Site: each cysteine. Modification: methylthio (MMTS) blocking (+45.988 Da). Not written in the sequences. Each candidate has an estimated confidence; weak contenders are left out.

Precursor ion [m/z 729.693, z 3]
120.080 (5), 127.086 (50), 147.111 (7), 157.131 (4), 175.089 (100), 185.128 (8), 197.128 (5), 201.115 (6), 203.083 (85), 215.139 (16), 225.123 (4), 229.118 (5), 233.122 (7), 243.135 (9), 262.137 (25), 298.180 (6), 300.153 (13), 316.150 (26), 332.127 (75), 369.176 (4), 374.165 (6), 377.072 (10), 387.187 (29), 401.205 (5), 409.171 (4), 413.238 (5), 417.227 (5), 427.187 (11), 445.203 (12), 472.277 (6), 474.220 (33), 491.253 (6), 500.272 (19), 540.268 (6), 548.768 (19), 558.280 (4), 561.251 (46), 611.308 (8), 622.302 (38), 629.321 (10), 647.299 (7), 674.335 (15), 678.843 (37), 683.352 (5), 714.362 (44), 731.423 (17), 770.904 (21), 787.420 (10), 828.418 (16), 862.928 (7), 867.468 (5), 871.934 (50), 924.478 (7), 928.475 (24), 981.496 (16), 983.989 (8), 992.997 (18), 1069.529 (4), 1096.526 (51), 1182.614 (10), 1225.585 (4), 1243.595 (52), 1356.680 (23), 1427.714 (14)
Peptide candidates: {"AMELSDLALFN(deam)GHLISPDDK": 0.99}
PTMs: deamidation on N11
Formula: C96H151N23O33S
Backbone bonds with an ion: 17 of 19
Protein's organism: Heligmosomoides polygyrus
Observed mass: 2186.057 Da
What each peak is: [(147.11, "y1+"), (262.14, "y2+"), (474.22, "y4+"), (561.25, "y5+"), (674.34, "y6+"), (787.42, "y7+"), (924.48, "y8+"), (981.50, "y9+"), (491.25, "y9++"), (1096.53, "y10+"), (548.77, "y10++"), (1243.60, "y11+"), (622.30, "y11++"), (1356.68, "y12+"), (678.84, "y12++"), (1427.71, "y13+"), (714.36, "y13++"), (770.90, "y14++"), (828.42, "y15++"), (871.93, "y16++"), (928.48, "y17++"), (993.00, "y18++"), (203.08, "b2+"), (332.13, "b3+"), (1225.59, "y11-H2O+"), (862.93, "y16-H2O++"), (983.99, "y18-H2O++"), (175.09, "a2+"), (185.13, "LA internal"), (215.14, "EL-CO internal"), (225.12, "EL-H2O internal"), (229.12, "DL internal"), (243.14, "EL internal"), (300.15, "DLA internal"), (316.15, "LSD internal"), (387.19, "SDLA internal"), (413.24, "DLAL internal"), (120.08, "imm(F)")]

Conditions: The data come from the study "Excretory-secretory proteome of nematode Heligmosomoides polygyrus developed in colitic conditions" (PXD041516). Source species: Heligmosomoides polygyrus bakeri. The sample: material: excretory-secretory products; time: L4 stage (6 days post infection). Protease for the digest: trypsin. Spectra were acquired on LTQ Orbitrap Elite.